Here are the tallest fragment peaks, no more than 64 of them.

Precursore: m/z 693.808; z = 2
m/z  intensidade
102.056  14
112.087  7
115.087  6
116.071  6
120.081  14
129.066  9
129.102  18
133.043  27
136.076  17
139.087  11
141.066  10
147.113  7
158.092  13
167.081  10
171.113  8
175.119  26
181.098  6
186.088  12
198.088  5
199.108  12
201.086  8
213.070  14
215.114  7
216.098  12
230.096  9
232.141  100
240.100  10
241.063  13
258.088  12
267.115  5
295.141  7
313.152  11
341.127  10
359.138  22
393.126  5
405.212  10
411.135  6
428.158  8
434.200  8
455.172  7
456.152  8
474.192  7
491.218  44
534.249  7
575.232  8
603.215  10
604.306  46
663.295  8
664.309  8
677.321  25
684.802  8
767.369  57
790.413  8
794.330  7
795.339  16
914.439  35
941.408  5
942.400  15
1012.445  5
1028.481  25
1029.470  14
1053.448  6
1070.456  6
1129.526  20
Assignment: C[+57.0215]PTNFYLGSDGR (prob. 99%)
Molecular formula: C59H87N17O20S
Theoretical neutral mass: 1385.6034 Da
Backbone bonds with an ion: 9 of 11
Organism: Homo sapiens
Order not shown by the fragments: C1-P2, S9-D10
Peak assignments: 112.087 [immonium R-NH3], 120.081 [immonium F], 133.043 [a1], 136.076 [immonium Y], 158.092 [y1-NH3], 171.113 [int. LG], 175.119 [y1], 181.098 [int. PT-H2O], 198.088 [int. TN-H2O], 199.108 [int. PT], 215.114 [y2-NH3], 216.098 [int. TN], 230.096 [a2], 232.141 [y2], 258.088 [b2], 295.141 [int. PTN-H2O], 313.152 [int. PTN], 341.127 [b3-H2O], 359.138 [b3], 434.200 [y4], 455.172 [b4-H2O], 456.152 [b4-NH3], 474.192 [y5-NH3], 491.218 [y5], 604.306 [y6], 684.802 [precursor-H2O++], 767.369 [y7], 914.439 [y8], 1028.481 [y9], 1129.526 [y10]

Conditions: The sample was taken from Homo sapiens. Experimental condition: material: primary macrophages; treatment: influenza A virus infection (H3N2 Udorn); time: 6 h; extract: phosphopeptide enrichment (iron affinity); method: Q Exactive positive DDA top10 HCD, 110 min gradient. The fragmentation method was HCD.